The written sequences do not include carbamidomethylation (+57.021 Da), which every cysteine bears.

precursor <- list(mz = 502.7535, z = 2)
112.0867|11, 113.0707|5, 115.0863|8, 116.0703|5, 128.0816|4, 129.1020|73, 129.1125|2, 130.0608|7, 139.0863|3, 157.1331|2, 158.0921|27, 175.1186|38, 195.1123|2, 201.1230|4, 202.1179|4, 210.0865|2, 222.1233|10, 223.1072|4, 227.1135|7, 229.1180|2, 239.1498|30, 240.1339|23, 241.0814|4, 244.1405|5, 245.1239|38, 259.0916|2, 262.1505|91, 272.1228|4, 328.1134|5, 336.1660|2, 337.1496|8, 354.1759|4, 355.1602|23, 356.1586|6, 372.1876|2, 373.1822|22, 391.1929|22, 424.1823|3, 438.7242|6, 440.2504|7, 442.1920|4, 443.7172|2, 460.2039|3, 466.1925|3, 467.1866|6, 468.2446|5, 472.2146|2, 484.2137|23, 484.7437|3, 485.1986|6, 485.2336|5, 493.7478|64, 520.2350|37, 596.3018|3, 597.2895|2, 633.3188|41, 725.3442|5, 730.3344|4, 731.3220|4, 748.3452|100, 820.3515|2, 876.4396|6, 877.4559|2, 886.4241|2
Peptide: QKDLEESR
Est. probability: 0.99
PTMs: none; Theoretical neutral mass: 1003.4934 Da; Precursor mass error: -1.0 ppm; Share of listed intensity explained: 73%; Observed mass: 1003.492 Da; Cleavage: one end was not made by the enzyme; Order not fixed by the main ion series: none
Peak identities: y1 = 175.12; y2 = 262.15; y3 = 391.19; y4 = 520.24; y5 = 633.32; y6 = 748.35; y7 = 876.44; y7(2+) = 438.72; b3 = 372.19; y1-NH3 = 158.09; y2-H2O = 244.14; y2-NH3 = 245.12; y3-H2O = 373.18; y6-H2O = 730.33; y6-NH3 = 731.32; b2-H2O = 239.15; b2-NH3 = 240.13; b3-H2O = 354.18; b3-NH3 = 355.16; b4-NH3 = 468.24; b5-H2O = 596.30; b5-NH3 = 597.29; b6-H2O = 725.34; p-H2O(2+) = 493.75; int. DL-CO = 201.12; int. DL = 229.12; int. EE-H2O = 241.08; int. EE = 259.09; R-NH3 immonium = 112.09; R immonium = 129.11

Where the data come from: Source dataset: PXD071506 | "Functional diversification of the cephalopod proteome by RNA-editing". The study's record names Homo sapiens and Doryteuthis pealeii. Enzyme: trypsin. The measurements used Orbitrap Exploris 480 as the mass spectrometer and HCD for fragmentation.